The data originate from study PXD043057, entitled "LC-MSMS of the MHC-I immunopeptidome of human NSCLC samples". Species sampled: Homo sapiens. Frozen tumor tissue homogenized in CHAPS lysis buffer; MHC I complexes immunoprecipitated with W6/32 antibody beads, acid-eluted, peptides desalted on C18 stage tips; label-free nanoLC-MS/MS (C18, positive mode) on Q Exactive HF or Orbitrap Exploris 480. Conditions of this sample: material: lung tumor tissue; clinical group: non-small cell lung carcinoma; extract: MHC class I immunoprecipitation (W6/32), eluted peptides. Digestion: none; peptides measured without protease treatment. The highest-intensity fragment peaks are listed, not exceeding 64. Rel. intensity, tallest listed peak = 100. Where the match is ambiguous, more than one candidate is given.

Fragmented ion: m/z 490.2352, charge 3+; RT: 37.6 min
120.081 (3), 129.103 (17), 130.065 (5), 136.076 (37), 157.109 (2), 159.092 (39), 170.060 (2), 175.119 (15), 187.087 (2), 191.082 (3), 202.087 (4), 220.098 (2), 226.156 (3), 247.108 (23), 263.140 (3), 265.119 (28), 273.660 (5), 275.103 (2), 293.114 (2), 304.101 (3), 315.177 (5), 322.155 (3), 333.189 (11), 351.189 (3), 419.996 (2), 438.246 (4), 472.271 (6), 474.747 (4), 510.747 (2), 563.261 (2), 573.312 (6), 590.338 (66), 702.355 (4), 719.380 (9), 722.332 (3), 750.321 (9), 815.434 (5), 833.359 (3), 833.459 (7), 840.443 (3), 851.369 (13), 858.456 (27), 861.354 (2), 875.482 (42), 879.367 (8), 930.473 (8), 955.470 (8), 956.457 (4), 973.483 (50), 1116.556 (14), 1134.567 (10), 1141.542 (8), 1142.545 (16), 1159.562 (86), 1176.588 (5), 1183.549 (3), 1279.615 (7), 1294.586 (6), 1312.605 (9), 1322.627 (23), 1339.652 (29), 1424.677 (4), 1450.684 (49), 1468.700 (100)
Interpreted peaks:
- y1 +R, 175.119
- y3 +SA, 333.189
- y5 +TR, 590.338
- y6 +E, 719.380
- y7 +R, 875.482
- y7²⁺, 438.246
- y9 +WD, 1176.588
- y10 +Y, 1339.652
- b2 +EY, 293.114
- b5 +WDR, 750.321
- b6 +E, 879.367
- b10, 1294.586
- y1-H2O, 157.109
- y3-H2O, 315.177
- y5-NH3, 573.312
- y6-NH3, 702.355
- y6-H2O²⁺, 351.189
- y7-NH3, 858.456
- y8-NH3, 973.483
- y9-NH3, 1159.562
- y10-NH3, 1322.627
- b2-H2O, 275.103
- b6-H2O, 861.354
- a2, 265.119
- a5, 722.332
- a6, 851.369
- p, 1468.700
- imm Y, 136.076
- imm W, 159.092
Proposed sequence: EYWDRETRSAR (prob. 99%)
Formula: C62H93N21O21 | Calculated monoisotopic mass: 1467.6855 Da | Share of listed intensity explained: 72% | Bond coverage: 7 of 10 | Source protein: HLA class I histocompatibility antigen, alpha chain E (HLA-E, P13747) | Position in protein: 79-89 | Taxon: Homo sapiens